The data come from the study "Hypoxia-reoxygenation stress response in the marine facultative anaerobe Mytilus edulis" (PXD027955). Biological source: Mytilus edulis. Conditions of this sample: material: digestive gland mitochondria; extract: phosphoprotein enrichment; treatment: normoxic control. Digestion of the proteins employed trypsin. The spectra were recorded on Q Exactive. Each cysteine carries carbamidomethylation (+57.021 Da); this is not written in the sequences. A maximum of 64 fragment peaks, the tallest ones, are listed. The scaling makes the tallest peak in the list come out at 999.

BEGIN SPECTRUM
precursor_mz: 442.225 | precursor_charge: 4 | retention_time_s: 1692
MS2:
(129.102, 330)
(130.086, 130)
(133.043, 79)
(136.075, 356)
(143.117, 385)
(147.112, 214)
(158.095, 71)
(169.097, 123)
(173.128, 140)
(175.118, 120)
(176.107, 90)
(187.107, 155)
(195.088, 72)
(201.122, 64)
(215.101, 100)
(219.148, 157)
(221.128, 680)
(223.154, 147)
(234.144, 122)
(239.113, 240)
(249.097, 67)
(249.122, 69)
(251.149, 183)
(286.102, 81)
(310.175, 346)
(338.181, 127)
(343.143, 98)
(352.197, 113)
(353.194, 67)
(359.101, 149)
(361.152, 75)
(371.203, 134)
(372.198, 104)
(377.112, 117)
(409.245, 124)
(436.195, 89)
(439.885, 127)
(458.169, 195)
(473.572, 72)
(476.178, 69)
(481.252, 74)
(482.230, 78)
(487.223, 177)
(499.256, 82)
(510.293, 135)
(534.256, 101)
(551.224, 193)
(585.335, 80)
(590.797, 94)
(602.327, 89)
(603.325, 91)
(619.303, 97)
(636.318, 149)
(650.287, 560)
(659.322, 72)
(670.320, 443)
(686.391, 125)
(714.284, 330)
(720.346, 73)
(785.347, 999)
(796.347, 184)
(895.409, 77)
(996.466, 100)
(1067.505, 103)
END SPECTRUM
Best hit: TFVTHLATVCHQHSK (confidence 0.99)
Modifications: only the fixed ones | Elemental formula: C77H120N24O22S | Calculated monoisotopic mass: 1764.8730 Da | Matched intensity: 33% | Bond coverage: 13 of 14 | Protein: Elongation factor Ts, mitochondrial (MEDL_53439, A0A8S3U5U0) | Location: 727-741 | Precursor neutral mass: 1764.871 Da | Order not fixed by the main ion series: T1-F2
Ions assigned:
| m/z | ion |
|---|---|
| 129.102 | y1-H2O |
| 130.086 | y1-NH3 |
| 133.043 | imm. C(cam) |
| 147.112 | y1 |
| 221.128 | a2 |
| 234.144 | y2 |
| 249.122 | b2 |
| 338.181 | internal-VTH |
| 343.143 | internal-TVC-H2O |
| 352.197 | internal-THL |
| 353.194 | y3-H2O |
| 361.152 | internal-TVC |
| 371.203 | y3 |
| 439.885 | y11^3+ |
| 473.572 | y12^3+ |
| 481.252 | y4-H2O |
| 482.230 | y4-NH3 |
| 499.256 | y4 |
| 534.256 | y9^2+ |
| 590.797 | y10^2+ |
| 636.318 | y5 |
| 659.322 | y11^2+ |
| 796.347 | y6 |
| 895.409 | y7 |
| 996.466 | y8 |
| 1067.505 | y9 |